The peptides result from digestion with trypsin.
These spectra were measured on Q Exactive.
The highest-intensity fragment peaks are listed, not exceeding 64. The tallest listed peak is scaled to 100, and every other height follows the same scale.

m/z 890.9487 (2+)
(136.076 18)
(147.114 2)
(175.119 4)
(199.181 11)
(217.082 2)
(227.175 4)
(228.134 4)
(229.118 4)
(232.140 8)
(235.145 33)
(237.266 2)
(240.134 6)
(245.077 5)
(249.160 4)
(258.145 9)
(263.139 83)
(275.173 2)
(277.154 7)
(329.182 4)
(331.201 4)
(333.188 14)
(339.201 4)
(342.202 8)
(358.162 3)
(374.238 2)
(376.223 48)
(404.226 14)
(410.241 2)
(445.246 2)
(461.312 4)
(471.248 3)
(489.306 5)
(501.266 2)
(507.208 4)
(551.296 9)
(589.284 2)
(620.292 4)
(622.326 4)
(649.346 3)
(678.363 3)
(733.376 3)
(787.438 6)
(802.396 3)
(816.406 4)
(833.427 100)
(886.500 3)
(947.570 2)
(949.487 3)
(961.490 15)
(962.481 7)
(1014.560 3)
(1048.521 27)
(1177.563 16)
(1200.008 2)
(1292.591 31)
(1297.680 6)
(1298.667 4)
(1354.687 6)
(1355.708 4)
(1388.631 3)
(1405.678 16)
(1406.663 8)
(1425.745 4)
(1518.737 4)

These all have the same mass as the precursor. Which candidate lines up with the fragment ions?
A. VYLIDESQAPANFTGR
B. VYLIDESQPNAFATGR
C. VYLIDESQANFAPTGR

B, i.e. VYLIDESQPNAFATGR. Matched b and y ions: 15 for A, 18 for B and 15 for C.

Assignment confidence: 99%
Explained peaks: 833.427 y8, 263.139 b2, 376.223 b3, 235.145 a2, 1292.591 y12, 1048.521 y10, 136.076 immonium Y, 1405.678 y13, 1177.563 y11, 961.490 y9, 404.226 y4, 333.188 y3, 199.181 int. LI-CO, 551.296 y5, 232.140 y2, 342.202 int. LID, 277.154 int. YL, 245.077 int. DE, 489.306 b4, 249.160 int. YL-CO, 229.118 int. ID, 816.406 y8-NH3, 1518.737 y14, 227.175 int. LI, 175.119 y1, 461.312 a4, 622.326 y6, 471.248 int. LIDE, 1388.631 y13-NH3, 358.162 int. IDE, 733.376 b6, 802.396 b7-H2O, 589.284 y11++, 217.082 int. ES